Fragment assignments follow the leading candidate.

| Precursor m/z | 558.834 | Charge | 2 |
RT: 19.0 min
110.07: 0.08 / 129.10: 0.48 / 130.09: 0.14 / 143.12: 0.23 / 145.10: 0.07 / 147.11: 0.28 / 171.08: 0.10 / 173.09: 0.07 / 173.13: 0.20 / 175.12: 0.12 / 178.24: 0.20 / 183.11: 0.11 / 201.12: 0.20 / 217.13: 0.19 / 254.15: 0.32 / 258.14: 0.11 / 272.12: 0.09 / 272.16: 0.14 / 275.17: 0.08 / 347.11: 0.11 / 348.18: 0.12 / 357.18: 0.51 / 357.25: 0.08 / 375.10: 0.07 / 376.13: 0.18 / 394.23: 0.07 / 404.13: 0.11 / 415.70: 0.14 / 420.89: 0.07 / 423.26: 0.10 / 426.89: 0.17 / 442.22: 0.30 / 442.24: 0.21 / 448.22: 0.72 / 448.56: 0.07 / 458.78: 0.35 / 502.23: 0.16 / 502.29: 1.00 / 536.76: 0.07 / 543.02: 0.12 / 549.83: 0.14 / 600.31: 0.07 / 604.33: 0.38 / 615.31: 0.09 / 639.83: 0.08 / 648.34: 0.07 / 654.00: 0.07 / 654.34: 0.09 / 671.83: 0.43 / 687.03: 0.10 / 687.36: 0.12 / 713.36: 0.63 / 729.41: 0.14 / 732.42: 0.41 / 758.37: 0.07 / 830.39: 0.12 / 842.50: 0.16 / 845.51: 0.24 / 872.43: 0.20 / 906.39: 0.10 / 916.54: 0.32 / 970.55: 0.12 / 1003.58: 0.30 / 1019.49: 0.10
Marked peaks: y1 = 147.11, y2 = 275.17, y5 = 604.33, y6 = 732.42, y7 = 845.51, y7 2+ = 423.26, y8 = 916.54, y8 2+ = 458.78, y9 = 1003.58, y9 2+ = 502.29, b2 = 201.12, b3 = 272.16, b7 = 729.41, b8 = 842.50, b9 = 970.55, y1-H2O = 129.10, y1-NH3 = 130.09, y2-NH3 = 258.14, b2-H2O = 183.11, b3-H2O = 254.15, a2 = 173.13, prec-H2O 2+ = 549.83
ID: ISALKSEIQK
ID confidence: 0.99
PTMs: none | Theoretical neutral mass: 1115.6550 Da | Backbone bonds with an ion: 8 of 9 | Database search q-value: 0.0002 | Source protein: Active breakpoint cluster region-related protein (ABR, Q12979) | Position in protein: 384-393 | Organism: Homo sapiens | Residues the ladder does not order: S6-E7

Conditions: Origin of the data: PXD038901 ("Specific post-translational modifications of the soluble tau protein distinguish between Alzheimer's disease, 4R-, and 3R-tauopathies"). Material from Homo sapiens was analysed. The study asks whether post-translational modifications of soluble and aggregated tau distinguish Alzheimer's disease, 4R-tauopathies and 3R-tauopathies. Post mortem cortex from Alzheimer's disease, corticobasal degeneration, Pick's disease, frontotemporal lobar degeneration and non-demented control donors was split into sarkosyl-soluble and sarkosyl-insoluble fractions. These were analysed by untargeted and targeted LC-MS/MS. The sample: material: post mortem brain cortex. Digestion enzyme: trypsin. Measured on Orbitrap Fusion Lumos (HCD).